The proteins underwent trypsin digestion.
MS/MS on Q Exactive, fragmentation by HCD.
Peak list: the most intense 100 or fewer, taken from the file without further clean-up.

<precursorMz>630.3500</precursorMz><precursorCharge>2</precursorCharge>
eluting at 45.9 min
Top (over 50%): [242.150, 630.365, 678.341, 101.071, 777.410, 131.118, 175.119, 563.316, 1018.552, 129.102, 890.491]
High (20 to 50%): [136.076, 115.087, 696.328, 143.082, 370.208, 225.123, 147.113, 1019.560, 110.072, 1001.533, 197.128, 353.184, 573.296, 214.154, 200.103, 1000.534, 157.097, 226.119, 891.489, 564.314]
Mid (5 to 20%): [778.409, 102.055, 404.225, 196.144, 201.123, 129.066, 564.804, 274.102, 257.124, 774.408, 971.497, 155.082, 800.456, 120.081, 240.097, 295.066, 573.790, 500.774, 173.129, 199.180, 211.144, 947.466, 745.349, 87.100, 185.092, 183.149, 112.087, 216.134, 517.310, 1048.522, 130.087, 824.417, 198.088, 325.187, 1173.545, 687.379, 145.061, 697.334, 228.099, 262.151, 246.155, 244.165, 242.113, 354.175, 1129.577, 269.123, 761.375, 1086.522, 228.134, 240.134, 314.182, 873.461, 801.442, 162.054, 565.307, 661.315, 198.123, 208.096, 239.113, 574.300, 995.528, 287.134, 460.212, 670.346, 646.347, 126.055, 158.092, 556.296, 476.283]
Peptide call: LQQLVDSTLSR
Assignment confidence: 99%
Chemical formula: C53H94N16O19; Monoisotopic mass: 1258.6881 Da; Error: -2.1 ppm; Matched intensity: 44%; Bond coverage: 8 of 10; Observed mass: 1258.685 Da; Order not fixed by the main ion series: L1-Q2, T8-L9
Ion assignments: 175.119 = y1; 262.151 = y2; 476.283 = y4; 563.316 = y5; 678.341 = y6; 777.410 = y7; 890.491 = y8; 1018.552 = y9; 242.150 = b2; 370.208 = b3; 158.092 = y1-NH3; 661.315 = y6-NH3; 873.461 = y8-NH3; 1000.534 = y9-H2O; 1001.533 = y9-NH3; 500.774 = y9-H2O++; 1129.577 = y10-NH3; 564.804 = y10-H2O++; 225.123 = b2-NH3; 353.184 = b3-NH3; 214.154 = a2; 101.071 = immonium Q; 112.087 = immonium R-NH3; 564.314 = y5 isotope; 565.307 = y10-H2O++ isotope; 778.409 = y7 isotope; 891.489 = y8 isotope; 1019.560 = y9 isotope